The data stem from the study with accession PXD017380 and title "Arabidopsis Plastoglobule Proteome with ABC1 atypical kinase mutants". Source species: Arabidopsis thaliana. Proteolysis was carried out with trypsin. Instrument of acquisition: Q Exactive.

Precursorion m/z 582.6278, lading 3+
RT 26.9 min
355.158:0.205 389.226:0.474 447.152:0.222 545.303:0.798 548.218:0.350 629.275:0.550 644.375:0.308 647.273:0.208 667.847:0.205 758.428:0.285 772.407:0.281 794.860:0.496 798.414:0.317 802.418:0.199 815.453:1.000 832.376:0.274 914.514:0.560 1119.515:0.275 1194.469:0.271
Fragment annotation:
  545.303 y(5)
  644.375 y(6)
  758.428 y(7)
  815.453 y(8)
  914.514 y(9)
  548.218 b(5)
  647.273 b(6)
  832.376 b(8)
  798.414 y(8)-17
  629.275 b(6)-18
Assignment: NC[Propionamide]SATVGQVGNVGVNQK (confidence 35%)
Precursor neutral mass: 1744.862 Da